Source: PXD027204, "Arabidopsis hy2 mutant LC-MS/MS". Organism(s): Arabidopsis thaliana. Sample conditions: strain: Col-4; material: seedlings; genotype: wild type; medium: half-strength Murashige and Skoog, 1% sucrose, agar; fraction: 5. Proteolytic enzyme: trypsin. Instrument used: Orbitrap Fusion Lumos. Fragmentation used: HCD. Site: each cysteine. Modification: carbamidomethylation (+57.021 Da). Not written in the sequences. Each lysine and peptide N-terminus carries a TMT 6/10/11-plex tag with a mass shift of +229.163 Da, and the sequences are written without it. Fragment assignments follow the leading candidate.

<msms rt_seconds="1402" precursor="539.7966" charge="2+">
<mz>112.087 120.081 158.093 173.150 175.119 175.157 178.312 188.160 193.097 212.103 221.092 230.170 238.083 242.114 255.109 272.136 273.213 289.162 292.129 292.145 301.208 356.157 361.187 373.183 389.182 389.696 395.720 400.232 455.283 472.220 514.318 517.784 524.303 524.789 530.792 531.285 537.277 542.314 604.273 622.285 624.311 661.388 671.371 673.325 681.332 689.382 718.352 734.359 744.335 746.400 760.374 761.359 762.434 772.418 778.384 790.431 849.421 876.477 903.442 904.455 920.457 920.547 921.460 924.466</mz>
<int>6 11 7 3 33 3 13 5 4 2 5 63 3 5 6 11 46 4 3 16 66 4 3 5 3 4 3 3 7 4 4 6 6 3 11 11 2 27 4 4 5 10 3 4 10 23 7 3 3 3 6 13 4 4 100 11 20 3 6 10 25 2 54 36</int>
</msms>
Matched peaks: 175.12: y(1)+; 289.16: y(2)+; 537.28: y(4)+; 624.31: y(5)+; 681.33: y(6)+; 778.38: y(7)+; 389.70: y(7)++; 301.21: b(1)+; 455.28: b(3)+; 542.31: b(4)+; 689.38: b(5)+; 790.43: b(6)+; 158.09: y(1)-NH3+; 272.14: y(2)-NH3+; 373.18: y(3)-NH3+; 760.37: y(7)-H2O+; 761.36: y(7)-NH3+; 524.30: b(4)-H2O+; 671.37: b(5)-H2O+; 772.42: b(6)-H2O+; 273.21: a(1)+; 514.32: a(4)+; 661.39: a(5)+; 762.43: a(6)+; 530.79: precursor-H2O++; 531.29: precursor-NH3++; 242.11: PGS internal; 292.13: GSF internal; 389.18: PGSF internal; 604.27: PGSFTN internal; 112.09: Imm-R-NH3; 120.08: Imm-F; 230.17: cleaved tag
Shortlist: {"APGSFTNR": "99%"}
Molecular formula: C44[13C]4H76N13[15N]O14; Precursor error: +1.5 ppm; Share of listed intensity explained: 66%; Cleavages seen: 7 of 7; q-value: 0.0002; From protein: Small ribosomal subunit protein eS1y (RPS3AB, Q42262); Protein positions: 34-41; Species: Arabidopsis thaliana; Neutral mass: 1077.579 Da; Order taken from the database: none